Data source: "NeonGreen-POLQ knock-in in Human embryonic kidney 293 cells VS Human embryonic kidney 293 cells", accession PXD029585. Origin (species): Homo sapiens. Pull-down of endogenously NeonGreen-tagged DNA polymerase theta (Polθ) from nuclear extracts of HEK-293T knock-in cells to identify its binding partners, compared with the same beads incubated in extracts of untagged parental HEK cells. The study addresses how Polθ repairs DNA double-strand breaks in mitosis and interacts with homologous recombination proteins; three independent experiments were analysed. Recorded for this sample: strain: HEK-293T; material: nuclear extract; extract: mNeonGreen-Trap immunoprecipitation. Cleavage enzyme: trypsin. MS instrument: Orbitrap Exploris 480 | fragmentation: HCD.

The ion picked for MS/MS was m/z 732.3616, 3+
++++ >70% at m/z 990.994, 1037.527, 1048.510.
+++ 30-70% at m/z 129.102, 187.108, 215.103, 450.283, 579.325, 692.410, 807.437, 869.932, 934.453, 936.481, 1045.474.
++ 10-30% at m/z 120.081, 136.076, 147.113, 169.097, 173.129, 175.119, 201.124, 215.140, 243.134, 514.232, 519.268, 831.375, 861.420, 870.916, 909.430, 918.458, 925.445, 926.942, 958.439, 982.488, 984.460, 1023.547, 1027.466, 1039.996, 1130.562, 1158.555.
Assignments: 147.11 (y1 +K), 450.28 (y3 +FR), 579.33 (y4 +E), 692.41 (y5 +L), 807.44 (y6 +D), 936.48 (y7 +E), 1037.53 (y8 +T), 519.27 (y8++), 869.93 (y14++), 934.45 (y15++ +E), 990.99 (y16++ +L), 1048.51 (y17++ +D), 215.10 (b2 +VD), 958.44 (b8), 1045.47 (b9 +S), 1158.56 (b10 +L), 129.10 (y1-H2O), 861.42 (y14-NH3++), 925.45 (y15-H2O++), 982.49 (y16-NH3++), 1040.00 (y17-NH3++), 1027.47 (b9-H2O), 514.23 (b9-H2O++), 187.11 (a2), 1130.56 (a10), 173.13 (int. SL-CO), 201.12 (int. SL), 215.14 (int. LT), 243.13 (int. LE), 120.08 (Imm-F)
Ranked matches:
  VDLENRCQSLTEDLEFRK, probability 0.99
PTMs: none
Chemical formula: C92H151N27O33S
Theoretical neutral mass: 2194.0688 Da
Explained intensity: 86%
Cleavages seen: 13 of 17
Protein match: Lamin-B1 (LMNB1, P20700)